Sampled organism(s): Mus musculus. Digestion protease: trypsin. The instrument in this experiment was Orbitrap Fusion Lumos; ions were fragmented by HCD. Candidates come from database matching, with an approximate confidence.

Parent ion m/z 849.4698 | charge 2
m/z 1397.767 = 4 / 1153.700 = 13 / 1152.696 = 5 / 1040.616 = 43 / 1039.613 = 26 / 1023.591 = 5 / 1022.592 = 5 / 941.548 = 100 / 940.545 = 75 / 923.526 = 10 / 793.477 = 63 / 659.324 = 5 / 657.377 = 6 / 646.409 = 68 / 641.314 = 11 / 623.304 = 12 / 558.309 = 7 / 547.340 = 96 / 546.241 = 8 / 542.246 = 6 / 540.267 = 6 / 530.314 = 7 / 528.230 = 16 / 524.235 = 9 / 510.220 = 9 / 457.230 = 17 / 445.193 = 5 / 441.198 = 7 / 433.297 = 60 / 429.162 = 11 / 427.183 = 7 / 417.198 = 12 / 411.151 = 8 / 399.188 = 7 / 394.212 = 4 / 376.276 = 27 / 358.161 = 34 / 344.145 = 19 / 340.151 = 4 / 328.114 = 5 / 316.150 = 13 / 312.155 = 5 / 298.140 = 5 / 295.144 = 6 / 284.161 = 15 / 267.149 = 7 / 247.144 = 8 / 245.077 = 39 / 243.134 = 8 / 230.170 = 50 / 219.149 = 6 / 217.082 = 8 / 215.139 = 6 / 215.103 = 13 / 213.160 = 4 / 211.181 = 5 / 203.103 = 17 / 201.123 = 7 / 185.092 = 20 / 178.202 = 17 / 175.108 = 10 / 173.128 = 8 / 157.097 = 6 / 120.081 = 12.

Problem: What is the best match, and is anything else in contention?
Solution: TTVDELVFFVNGK(tmt) (very high, 99%)

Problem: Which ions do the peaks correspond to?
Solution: F immonium at 120.081, internal-TV-CO at 173.128, a2 at 175.108, b2-H2O at 185.092, internal-TV at 201.123, b2 at 203.103, internal-LV at 213.160, internal-VD at 215.103, internal-EL-CO at 215.139, internal-DE-CO at 217.082, internal-VF-CO at 219.149, tag ion at 230.170, internal-EL at 243.134, internal-DE at 245.077, internal-VF at 247.144, internal-FF-CO at 267.149, b3-H2O at 284.161, internal-FF at 295.144, internal-TVD-H2O at 298.140, internal-TVD at 316.150, internal-DEL-H2O at 340.151, internal-VDE at 344.145, internal-DEL at 358.161, y1 at 376.276, internal-VFF at 394.212, b4-H2O at 399.188, b4 at 417.198, y2 at 433.297, internal-TVDE at 445.193, internal-VDEL at 457.230, b5-H2O at 528.230, y3-NH3 at 530.314, b5 at 546.241, y3 at 547.340, b6-H2O at 641.314, y4 at 646.409, b6 at 659.324, y5 at 793.477, y6-NH3 at 923.526, y6 at 940.545, y7-NH3 at 1022.592, y7-NH3+i at 1023.591, y7 at 1039.613, y8 at 1152.696

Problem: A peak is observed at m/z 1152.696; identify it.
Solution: At m/z 1152.696: y8, corresponding to the last 8 residues (LVFFVNGK), charge 1+.

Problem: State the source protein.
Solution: Xanthine dehydrogenase/oxidase (Xdh, Q00519), residues 4 to 16.

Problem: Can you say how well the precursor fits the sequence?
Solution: The m/z calculates to 849.4692, so the error is +0.7 ppm.